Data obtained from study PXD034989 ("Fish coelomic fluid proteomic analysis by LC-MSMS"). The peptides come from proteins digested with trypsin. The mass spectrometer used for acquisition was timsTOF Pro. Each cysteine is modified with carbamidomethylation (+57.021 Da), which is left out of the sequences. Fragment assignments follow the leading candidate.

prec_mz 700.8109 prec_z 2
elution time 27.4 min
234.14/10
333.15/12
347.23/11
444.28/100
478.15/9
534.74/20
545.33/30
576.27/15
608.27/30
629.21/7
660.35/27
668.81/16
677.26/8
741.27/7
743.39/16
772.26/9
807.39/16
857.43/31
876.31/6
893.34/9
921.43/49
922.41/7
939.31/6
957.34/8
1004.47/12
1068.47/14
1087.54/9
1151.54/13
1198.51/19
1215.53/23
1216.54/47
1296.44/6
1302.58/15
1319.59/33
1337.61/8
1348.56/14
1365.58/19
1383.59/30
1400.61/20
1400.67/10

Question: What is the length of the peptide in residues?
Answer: 12 residues in total.

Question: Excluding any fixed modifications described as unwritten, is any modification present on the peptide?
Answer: Yes. On the peptide: oxidation on M4 and oxidation on M6.

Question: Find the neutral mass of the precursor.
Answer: Computed: 1399.607 Da. Method: (m/z − 1.00728) × 2.

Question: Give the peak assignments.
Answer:
y2 +SK	234.14
y3 +L	347.23
y4 +P	444.28
y5 +T	545.33
y6 +D	660.35
y7 +M(ox)	807.39
y8 +N	921.43
y9 +M(ox)	1068.47
y9^2+	534.74
y10 +F	1215.53
y10^2+	608.27
b3 +GQF	333.15
b6 +M(ox)NM(ox)	741.27
b8 +DT	957.34
y7-CH4SO	743.39
y8-CH4SO	857.43
y9-CH4SO	1004.47
y10-CH4SO	1151.54
y10-NH3	1198.51
y10-CH4SO^2+	576.27
b6-CH4SO	677.26
b8-CH4SO	893.34
prec-CH4SO^2+	668.81
prec	1400.61

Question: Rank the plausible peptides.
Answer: GQFM(ox)NM(ox)DTPLSK
How sure: secure, 99%

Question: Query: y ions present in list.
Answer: y2, y3, y4, y5, y6, y7, y8, y9 and y10.

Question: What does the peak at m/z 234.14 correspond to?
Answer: The ion y2 gives the peak at m/z 234.14; it corresponds to the last 2 residues (SK), charge 1+.